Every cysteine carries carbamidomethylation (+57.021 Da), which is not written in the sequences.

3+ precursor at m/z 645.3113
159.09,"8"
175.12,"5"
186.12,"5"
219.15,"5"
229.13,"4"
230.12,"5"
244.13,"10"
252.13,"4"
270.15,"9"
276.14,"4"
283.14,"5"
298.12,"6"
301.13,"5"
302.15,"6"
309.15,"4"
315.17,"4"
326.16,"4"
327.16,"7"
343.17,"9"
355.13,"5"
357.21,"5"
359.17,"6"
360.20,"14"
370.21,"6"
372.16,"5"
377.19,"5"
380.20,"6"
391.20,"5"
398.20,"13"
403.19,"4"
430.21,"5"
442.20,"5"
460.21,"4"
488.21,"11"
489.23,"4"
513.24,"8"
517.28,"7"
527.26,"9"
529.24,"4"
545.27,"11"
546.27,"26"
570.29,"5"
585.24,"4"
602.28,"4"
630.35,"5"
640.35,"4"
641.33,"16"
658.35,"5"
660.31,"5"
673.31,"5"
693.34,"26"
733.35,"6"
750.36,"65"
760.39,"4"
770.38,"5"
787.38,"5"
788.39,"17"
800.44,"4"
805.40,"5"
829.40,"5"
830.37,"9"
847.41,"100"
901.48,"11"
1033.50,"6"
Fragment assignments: 175.12: y1, 360.20: y3, 546.27: y5, 693.34: y6, 750.36: y7, 847.41: y8, 1033.50: y9, 244.13: b2, 570.29: b6, 641.33: b7, 788.39: b8, 901.48: b9, 229.13: y2-NH3, 343.17: y3-NH3, 529.24: y5-NH3, 829.40: y8-H2O, 830.37: y8-NH3, 770.38: b8-H2O, 252.13: int PAT-H2O, 270.15: int PAT, 276.14: int GAF, 359.17: int PGFG, 398.20: int PATGA, 488.21: int PGFGE, 545.27: int PATGAF, 159.09: immonium W
Likeliest peptide: KDPATGAFLWPGFGENAR [secure, 99%]
Molecular formula: C89H128N24O25 | Theoretical neutral mass: 1932.9482 Da | Mass error: -18.7 ppm | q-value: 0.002 | Source protein: phosphoenolpyruvate carboxykinase (GTP) (LOC115570473, A0A671VLK4) | Measured neutral mass: 1932.912 Da

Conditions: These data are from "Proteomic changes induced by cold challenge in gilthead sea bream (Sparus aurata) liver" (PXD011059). The sample was taken from Sparus aurata. Sample details: material: liver (pool of three fish); time: t1 (end of 4-week cooling to 11 °C); medium: experimental feed formulation; setting: recirculating aquaculture system tanks; extract: urea/thiourea/CHAPS protein extract, filter-aided tryptic digest. Cleavage enzyme: trypsin. The experiment used Q-Tof Ultima as its mass spectrometer.